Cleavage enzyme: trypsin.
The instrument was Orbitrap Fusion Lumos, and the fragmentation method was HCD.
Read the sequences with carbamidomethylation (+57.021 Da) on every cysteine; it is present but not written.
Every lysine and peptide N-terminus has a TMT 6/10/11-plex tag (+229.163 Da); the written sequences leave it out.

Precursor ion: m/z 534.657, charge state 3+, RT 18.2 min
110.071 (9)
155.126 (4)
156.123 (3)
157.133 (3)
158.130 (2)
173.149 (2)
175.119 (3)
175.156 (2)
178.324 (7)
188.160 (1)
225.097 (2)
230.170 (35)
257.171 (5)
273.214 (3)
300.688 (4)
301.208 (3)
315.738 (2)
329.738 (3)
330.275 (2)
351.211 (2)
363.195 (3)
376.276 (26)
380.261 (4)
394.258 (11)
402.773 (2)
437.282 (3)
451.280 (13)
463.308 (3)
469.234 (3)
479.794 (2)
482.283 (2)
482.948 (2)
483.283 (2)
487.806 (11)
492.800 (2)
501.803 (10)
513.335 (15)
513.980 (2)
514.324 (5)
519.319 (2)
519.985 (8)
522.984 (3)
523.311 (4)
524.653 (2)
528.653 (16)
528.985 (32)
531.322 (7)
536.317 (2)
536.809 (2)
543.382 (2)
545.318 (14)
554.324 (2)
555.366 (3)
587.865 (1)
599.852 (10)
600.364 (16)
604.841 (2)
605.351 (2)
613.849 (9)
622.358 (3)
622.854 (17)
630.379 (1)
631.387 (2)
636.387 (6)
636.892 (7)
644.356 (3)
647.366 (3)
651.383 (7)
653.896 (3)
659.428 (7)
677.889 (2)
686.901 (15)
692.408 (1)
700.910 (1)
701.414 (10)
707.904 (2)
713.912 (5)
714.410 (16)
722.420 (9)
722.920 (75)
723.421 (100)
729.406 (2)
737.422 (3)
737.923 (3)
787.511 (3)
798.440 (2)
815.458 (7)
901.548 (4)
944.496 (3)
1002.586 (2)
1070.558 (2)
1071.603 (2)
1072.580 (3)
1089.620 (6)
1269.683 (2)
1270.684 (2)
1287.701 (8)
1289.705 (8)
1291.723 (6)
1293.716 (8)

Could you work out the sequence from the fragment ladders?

The precursor sits at m/z 534.657 with charge 3+, so the neutral mass is 1600.949 Da.

The y series is read from the C-terminus and starts from water plus a proton (19.018):
y1 376.276: +357.258 = K(+229.16)
y2 513.335: +137.059 = H
y3 600.364: +87.029 = S
y4 701.414: +101.050 = T
y5 815.458: +114.044 = N
y6 944.496: +129.038 = E
MH+ minus the last y ion: 657.46 = perhaps A + K(+229.16), after taking off the terminal +229.16 (order unknown)

b series, read from the N-terminus, beginning at a proton (1.007):
b1 301.208: +300.201 = A with the terminal +229.16
b3 787.511: +486.303 = perhaps E + K(+229.16) (order unknown)
b4 901.548: +114.037 = N

Between the cleavages of b 301.208 and y 944.496, by the precursor mass: 357.26 = K(+229.16)

The matching peptide is AKENTSHK; 1600.951 Da is its calculated mass.

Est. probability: 0.99
Peaks accounted for: 110.071: imm(H) | 230.170: whole tag | 257.171: y2^2 | 273.214: a1 | 300.688: y3^2 | 301.208: b1 | 329.738: b2^2 | 351.211: y4^2 | 376.276: y1 | 394.258: b3^2 | 451.280: b4^2 | 492.800: b5-H2O^2 | 501.803: b5^2 | 513.335: y2 | 528.653: precursor-H2O^3 | 528.985: precursor-NH3^3 | 536.317: b6-H2O^2 | 536.809: b6-NH3^2 | 545.318: b6^2 | 600.364: y3 | 604.841: b7-H2O^2 | 613.849: b7^2 | 651.383: y7^2 | 701.414: y4 | 787.511: b3 | 815.458: y5 | 901.548: b4 | 944.496: y6